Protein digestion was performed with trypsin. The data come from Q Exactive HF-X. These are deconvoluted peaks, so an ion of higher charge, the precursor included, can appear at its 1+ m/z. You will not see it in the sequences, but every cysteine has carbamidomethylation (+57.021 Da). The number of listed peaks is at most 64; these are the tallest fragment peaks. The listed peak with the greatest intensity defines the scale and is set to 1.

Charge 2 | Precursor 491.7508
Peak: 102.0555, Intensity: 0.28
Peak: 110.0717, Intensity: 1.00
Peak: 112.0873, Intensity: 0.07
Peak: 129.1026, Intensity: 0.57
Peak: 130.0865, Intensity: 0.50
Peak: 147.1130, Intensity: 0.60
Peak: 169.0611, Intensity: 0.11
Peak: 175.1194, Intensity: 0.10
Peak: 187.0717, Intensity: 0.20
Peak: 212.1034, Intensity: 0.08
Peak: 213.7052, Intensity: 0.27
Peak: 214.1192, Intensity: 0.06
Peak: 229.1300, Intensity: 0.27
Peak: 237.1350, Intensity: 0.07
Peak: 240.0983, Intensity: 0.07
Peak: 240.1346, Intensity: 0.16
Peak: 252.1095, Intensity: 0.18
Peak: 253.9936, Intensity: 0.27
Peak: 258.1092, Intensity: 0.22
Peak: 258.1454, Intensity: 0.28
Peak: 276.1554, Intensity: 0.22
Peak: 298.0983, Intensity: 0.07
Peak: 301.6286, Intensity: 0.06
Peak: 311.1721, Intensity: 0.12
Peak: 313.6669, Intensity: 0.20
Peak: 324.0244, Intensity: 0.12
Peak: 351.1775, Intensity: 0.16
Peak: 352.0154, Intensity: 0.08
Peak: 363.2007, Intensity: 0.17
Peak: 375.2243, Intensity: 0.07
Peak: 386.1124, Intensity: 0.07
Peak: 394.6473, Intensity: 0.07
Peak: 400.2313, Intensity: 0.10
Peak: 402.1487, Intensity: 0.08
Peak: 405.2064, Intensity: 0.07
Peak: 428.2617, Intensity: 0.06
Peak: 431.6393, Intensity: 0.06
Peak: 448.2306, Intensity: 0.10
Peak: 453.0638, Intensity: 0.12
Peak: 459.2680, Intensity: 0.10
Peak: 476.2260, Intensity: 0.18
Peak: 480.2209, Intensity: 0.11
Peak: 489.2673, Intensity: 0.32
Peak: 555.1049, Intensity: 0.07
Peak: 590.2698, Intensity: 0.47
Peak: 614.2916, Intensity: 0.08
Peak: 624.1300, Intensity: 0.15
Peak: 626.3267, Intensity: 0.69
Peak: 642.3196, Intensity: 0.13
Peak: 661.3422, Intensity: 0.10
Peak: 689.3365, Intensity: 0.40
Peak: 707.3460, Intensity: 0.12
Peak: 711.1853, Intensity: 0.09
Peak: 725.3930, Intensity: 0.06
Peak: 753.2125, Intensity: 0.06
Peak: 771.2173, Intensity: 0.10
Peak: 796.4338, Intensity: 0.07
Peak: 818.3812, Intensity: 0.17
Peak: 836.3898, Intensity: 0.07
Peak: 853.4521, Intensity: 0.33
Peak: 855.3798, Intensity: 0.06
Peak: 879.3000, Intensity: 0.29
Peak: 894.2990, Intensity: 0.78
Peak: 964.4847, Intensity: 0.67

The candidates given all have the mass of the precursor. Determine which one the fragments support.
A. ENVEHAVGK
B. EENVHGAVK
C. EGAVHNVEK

C, i.e. EGAVHNVEK. A count of matched b and y ions gives 3 for A, 3 for B and 14 for C.

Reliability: almost certain, 99%
Assigned peaks:
a1 102.0555
imm(H) 110.0717
y1-18 129.1026
y1-17 130.0865
y1 147.1130
b2-18 169.0611
b2 187.0717
internal-NV 214.1192
internal-VH 237.1350
b3-18 240.0983
internal-HN 252.1095
b3 258.1092
y2-18 258.1454
y2 276.1554
y5^2+ 313.6669
internal-VHN 351.1775
y6^2+ 363.2007
y3 375.2243
b5-18 476.2260
internal-HNVE 480.2209
y4 489.2673
b6-18 590.2698
y5 626.3267
b7-18 689.3365
b7 707.3460
y6 725.3930
y7 796.4338
b8-18 818.3812
b8 836.3898
y8 853.4521